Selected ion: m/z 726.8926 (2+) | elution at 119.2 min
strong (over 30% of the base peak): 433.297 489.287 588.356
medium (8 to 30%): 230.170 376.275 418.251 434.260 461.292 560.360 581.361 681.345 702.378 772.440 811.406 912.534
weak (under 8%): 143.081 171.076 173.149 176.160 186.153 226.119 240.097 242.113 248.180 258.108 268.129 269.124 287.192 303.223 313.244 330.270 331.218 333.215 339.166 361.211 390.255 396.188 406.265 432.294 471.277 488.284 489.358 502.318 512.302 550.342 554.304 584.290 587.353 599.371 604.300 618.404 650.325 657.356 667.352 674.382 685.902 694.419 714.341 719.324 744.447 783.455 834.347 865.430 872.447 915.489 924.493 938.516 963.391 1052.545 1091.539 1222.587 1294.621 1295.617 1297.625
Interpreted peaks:
m/z 376.28: y1
m/z 433.30: y2
m/z 584.29: y3
m/z 681.35: y4
m/z 865.43: y6
m/z 331.22: b1
m/z 418.25: b2
m/z 489.29: b3
m/z 588.36: b4
m/z 772.44: b6
m/z 471.28: b3-H2O
m/z 303.22: a1
m/z 390.26: a2
m/z 461.29: a3
m/z 560.36: a4
m/z 744.45: a6
m/z 230.17: tag ion
Likeliest peptide: [TMT6plex]-TSAVPSPC[Trioxidation]GK[TMT6plex]
Match probability: 0.90
Close rivals: none
Modified residues: a TMT 6/10/11-plex tag on the N-terminus, trioxidation on C8 and a TMT 6/10/11-plex tag on K10
Calculated mass: 1451.7696 Da
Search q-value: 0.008
From protein: Very long-chain specific acyl-CoA dehydrogenase, mitochondrial (ACADVL, P49748)
Residues: 230-239
Species: Homo sapiens

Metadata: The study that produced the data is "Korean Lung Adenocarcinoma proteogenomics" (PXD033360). Biological source: Homo sapiens. Sample details: material: lung tissue; clinical group: never-smoker lung adenocarcinoma without EGFR or ALK alteration; extract: tryptic peptides, high-pH reversed-phase fraction, global proteome; fraction: 15. The proteins had been digested by trypsin. Acquisition details: instrument Q Exactive, fragmentation HCD.